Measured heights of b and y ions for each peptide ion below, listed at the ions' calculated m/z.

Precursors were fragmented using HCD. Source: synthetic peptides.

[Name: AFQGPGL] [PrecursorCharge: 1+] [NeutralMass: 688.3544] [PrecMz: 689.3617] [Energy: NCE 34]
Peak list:
189.12|4 <y2>
219.11|10 <b2>
286.18|100 <y3>
343.20|55 <y4>
347.17|8 <b3>
404.19|11 <b4>
471.26|11 <y5>
558.27|1 <b6>
618.32|1 <y6>

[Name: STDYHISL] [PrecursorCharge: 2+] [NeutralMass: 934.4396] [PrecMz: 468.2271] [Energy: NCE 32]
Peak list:
110.07|100 <imm H>
132.10|54 <y1>
189.09|94 <b2>
219.13|91 <y2>
302.62|4 <b5(2+)>
304.11|11 <b3>
332.22|4 <y3>
359.16|5 <b6(2+)>
424.71|6 <y7(2+)>
467.18|4 <b4>
469.28|49 <y4>
604.24|46 <b5>
632.34|39 <y5>
717.32|26 <b6>
747.37|81 <y6>
804.35|8 <b7>
848.41|16 <y7>

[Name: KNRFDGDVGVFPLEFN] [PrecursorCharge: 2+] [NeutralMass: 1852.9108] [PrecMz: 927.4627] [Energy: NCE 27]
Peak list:
133.06|9 <y1>
280.13|19 <y2>
409.17|6 <y3>
544.78|6 <b10(2+)>
618.31|22 <b11(2+)>
619.31|100 <y5>
661.34|16 <b5>
666.84|16 <b12(2+)>
723.38|28 <b13(2+)>
766.38|44 <y6>
787.90|88 <b14(2+)>
833.39|31 <b7>
861.44|53 <b15(2+)>
932.46|12 <b8>
989.48|6 <b9>
1021.54|6 <y9>
1088.55|47 <b10>
1235.62|75 <b11>

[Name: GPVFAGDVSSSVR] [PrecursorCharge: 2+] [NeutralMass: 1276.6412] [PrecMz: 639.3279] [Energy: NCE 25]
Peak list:
155.08|36 <b2>
175.12|4 <y1>
254.15|45 <b3>
274.19|1 <y2>
361.22|3 <y3>
401.22|17 <b4>
448.25|8 <y4>
472.26|32 <b5>
512.76|10 <y10(2+)>
529.28|5 <b6>
535.28|24 <y5>
562.29|2 <y11(2+)>
610.82|5 <y12(2+)>
634.35|20 <y6>
644.30|5 <b7>
743.37|6 <b8>
749.38|15 <y7>
806.40|100 <y8>
830.40|2 <b9>
877.44|79 <y9>
1024.51|72 <y10>
1123.57|10 <y11>

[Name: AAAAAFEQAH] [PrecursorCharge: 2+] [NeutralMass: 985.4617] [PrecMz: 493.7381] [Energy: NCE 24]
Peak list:
143.08|62 <b2>
156.08|8 <y1>
214.12|78 <b3>
227.11|8 <y2>
285.16|54 <b4>
316.15|3 <y5(2+)>
351.66|10 <y6(2+)>
355.17|10 <y3>
356.19|30 <b5>
387.18|9 <y7(2+)>
422.70|33 <y8(2+)>
458.22|7 <y9(2+)>
484.22|27 <y4>
503.26|6 <b6>
631.28|87 <y5>
702.32|100 <y6>
773.36|56 <y7>
844.39|46 <y8>
915.43|2 <y9>

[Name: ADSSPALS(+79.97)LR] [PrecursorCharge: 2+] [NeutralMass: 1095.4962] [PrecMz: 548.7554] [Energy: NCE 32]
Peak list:
175.12|16 <y1>
187.07|67 <b2>
274.10|22 <b3>
288.20|27 <y2>
361.14|4 <b4>
368.69|100 <y6(2+)>
412.21|10 <y7(2+)>
455.20|11 <y3>
458.19|1 <b5>
568.29|6 <y4>
736.38|79 <y6>
823.41|7 <y7>
910.44|12 <y8>
1025.47|2 <y9>

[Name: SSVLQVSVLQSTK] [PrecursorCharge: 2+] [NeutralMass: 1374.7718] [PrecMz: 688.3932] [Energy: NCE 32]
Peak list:
147.11|11 <y1>
175.07|11 <b2>
248.16|6 <y2>
274.14|54 <b3>
335.19|24 <y3>
387.22|25 <b4>
463.25|25 <y4>
515.28|13 <b5>
576.34|38 <y5>
614.35|4 <b6>
675.40|16 <y6>
762.44|100 <y7>
861.50|87 <y8>
989.56|58 <y9>
1102.65|32 <y10>

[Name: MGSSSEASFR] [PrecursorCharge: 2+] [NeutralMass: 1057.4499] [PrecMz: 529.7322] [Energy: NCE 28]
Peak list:
175.12|4 <y1>
189.07|34 <b2>
276.10|18 <b3>
322.19|4 <y2>
348.67|2 <y6(2+)>
363.13|3 <b4>
392.19|3 <y7(2+)>
409.22|15 <y3>
435.70|3 <y8(2+)>
450.17|2 <b5>
464.21|1 <y9(2+)>
480.26|28 <y4>
609.30|26 <y5>
696.33|48 <y6>
783.36|42 <y7>
870.40|48 <y8>
927.42|100 <y9>

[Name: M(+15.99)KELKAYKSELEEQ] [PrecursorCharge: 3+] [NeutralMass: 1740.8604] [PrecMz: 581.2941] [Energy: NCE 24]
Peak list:
147.08|63 <y1>
276.12|13 <y2>
405.18|7 <b3>
518.26|7 <b4>
612.82|3 <b10(2+)>
646.36|3 <b5>
669.36|20 <b11(2+)>
733.88|57 <b12(2+)>
798.40|100 <b13(2+)>

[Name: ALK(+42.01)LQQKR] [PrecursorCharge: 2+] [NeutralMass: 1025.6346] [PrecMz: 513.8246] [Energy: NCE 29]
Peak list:
175.12|25 <y1>
185.13|17 <b2>
303.21|10 <y2>
355.23|59 <b3>
421.76|100 <y6(2+)>
431.27|17 <y3>
468.32|7 <b4>
478.31|33 <y7(2+)>
559.33|52 <y4>
672.42|96 <y5>
842.52|59 <y6>

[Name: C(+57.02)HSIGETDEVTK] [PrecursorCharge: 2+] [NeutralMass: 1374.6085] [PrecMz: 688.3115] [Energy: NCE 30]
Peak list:
147.11|15 <y1>
248.16|28 <y2>
298.10|100 <b2>
385.13|32 <b3>
476.27|7 <y4>
498.21|6 <b4>
608.30|20 <y11(2+)>
692.35|6 <y6>
878.41|51 <y8>
900.35|15 <b8>
991.49|31 <y9>
1029.39|12 <b9>
1078.53|89 <y10>
1128.46|8 <b10>

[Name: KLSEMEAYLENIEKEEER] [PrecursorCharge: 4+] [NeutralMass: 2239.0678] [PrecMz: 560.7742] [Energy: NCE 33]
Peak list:
175.12|26 <y1>
242.19|5 <b2>
304.16|25 <y2>
329.22|3 <b3>
345.67|4 <y5(2+)>
359.68|4 <b6(2+)>
410.20|5 <y6(2+)>
430.22|2 <y10(3+)>
433.20|12 <y3>
458.26|29 <b4>
466.74|8 <y7(2+)>
484.57|4 <y11(3+)>
523.76|38 <y8(2+)>
562.25|18 <y4>
588.28|69 <y9(2+)>
589.30|42 <b5>
644.82|100 <y10(2+)>
690.34|27 <y5>
718.34|35 <b6>
726.35|53 <y11(2+)>
761.87|31 <y12(2+)>
789.38|34 <b7>
819.38|29 <y6>
826.39|7 <y13(2+)>
932.47|9 <y7>
952.44|7 <b8>
1046.51|10 <y8>
1175.55|7 <y9>
1288.64|2 <y10>

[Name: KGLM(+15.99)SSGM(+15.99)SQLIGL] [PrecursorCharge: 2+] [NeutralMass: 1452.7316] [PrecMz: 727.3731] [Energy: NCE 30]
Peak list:
132.10|7 <y1>
189.12|18 <y2>
299.21|2 <b3>
302.21|29 <y3>
412.69|28 <b8(2+)>
446.24|12 <b4>
456.20|21 <b9(2+)>
520.23|82 <b10(2+)>
533.28|5 <b5>
576.77|100 <b11(2+)>
620.31|7 <b6>
633.32|8 <b12(2+)>
661.83|5 <b13(2+)>
677.33|9 <b7>
824.36|31 <b8>
911.40|11 <b9>
1039.45|65 <b10>
1152.54|66 <b11>
1265.62|3 <b12>
1322.64|2 <b13>

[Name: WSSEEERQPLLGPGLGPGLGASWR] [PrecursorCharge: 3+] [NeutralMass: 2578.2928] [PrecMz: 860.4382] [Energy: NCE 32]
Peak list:
175.12|8 <y1>
274.12|9 <b2>
361.20|3 <y2>
422.23|15 <y8(2+)>
448.23|6 <y3>
450.74|6 <y9(2+)>
452.69|1 <b7(2+)>
490.19|1 <b4>
507.28|1 <y10(2+)>
516.72|8 <b8(2+)>
519.27|5 <y4>
565.25|5 <b9(2+)>
576.29|33 <y5>
584.32|32 <y12(2+)>
612.83|11 <y13(2+)>
621.79|7 <b10(2+)>
678.33|3 <b11(2+)>
689.37|8 <y6>
706.84|3 <b12(2+)>
746.39|14 <y7>
774.44|2 <y16(2+)>
783.88|5 <b14(2+)>
840.42|2 <b15(2+)>
843.45|70 <y8>
868.93|1 <b16(2+)>
900.47|100 <y9>
904.38|8 <b7>
916.52|4 <y18(2+)>
981.04|5 <y19(2+)>
1013.55|12 <y10>
1032.44|15 <b8>
1045.56|7 <y20(2+)>
1070.57|15 <y11>
1110.08|4 <y21(2+)>
1153.60|21 <y22(2+)>
1167.63|24 <y12>
1197.11|15 <y23(2+)>
1224.65|38 <y13>
1242.57|12 <b10>
1337.73|11 <y14>
1355.66|21 <b11>
1412.68|20 <b12>
1547.87|2 <y16>
1566.75|3 <b14>
1679.84|2 <b15>
1736.86|2 <b16>